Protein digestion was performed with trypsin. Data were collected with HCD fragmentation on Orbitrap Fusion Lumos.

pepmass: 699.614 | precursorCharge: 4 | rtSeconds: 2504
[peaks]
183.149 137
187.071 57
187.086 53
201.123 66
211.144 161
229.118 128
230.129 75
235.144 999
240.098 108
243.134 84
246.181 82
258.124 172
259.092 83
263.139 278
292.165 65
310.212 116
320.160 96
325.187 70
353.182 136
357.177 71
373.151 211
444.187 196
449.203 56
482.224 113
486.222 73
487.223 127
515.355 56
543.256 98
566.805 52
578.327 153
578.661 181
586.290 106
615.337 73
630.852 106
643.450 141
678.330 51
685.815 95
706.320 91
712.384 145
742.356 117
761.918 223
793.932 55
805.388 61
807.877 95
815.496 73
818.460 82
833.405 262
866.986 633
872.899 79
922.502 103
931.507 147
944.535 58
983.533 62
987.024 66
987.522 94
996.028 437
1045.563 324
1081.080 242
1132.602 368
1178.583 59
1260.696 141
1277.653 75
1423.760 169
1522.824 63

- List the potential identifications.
  YVGEWAVEEPIVYKGMEGDKGLVVK
Match confidence: confident, 99%
Lower-ranked matches: -

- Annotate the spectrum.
  183.149 = internal-PI-CO | 187.071 = internal-GE | 201.123 = internal-VE-CO | 211.144 = internal-PI | 229.118 = internal-VE | 230.129 = internal-WA-CO | 235.144 = a2 | 246.181 = y2 | 258.124 = internal-WA | 259.092 = internal-EE | 263.139 = b2 | 292.165 = a3 | 310.212 = internal-PIV | 320.160 = b3 | 373.151 = internal-GEW | 444.187 = internal-GEWA | 449.203 = b4 | 515.355 = y5 | 566.805 = y11^2 | 578.327 = y16^3 | 578.661 = y16^3+i | 630.852 = y12^2 | 643.450 = y6 | 706.320 = b6 | 712.384 = y13^2 | 761.918 = y14^2 | 805.388 = b7 | 815.496 = y8 | 818.460 = y15^2 | 866.986 = y16^2 | 922.502 = y17-H2O^2 | 931.507 = y17^2 | 944.535 = y9 | 987.024 = y18-H2O^2 | 987.522 = y18-NH3^2 | 996.028 = y18^2 | 1045.563 = y19^2 | 1081.080 = y20^2 | 1132.602 = y11 | 1260.696 = y12 | 1423.760 = y13 | 1522.824 = y14

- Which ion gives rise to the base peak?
  m/z 235.144 represents a2, namely the first 2 residues (YV), charge 1+, minus CO.

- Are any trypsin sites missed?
  2 in total, after K14 and K20.

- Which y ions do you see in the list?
  y2, y5, y6, y8, y9, y11, y12, y13, y14, y15, y16, y17, y18, y19 and y20.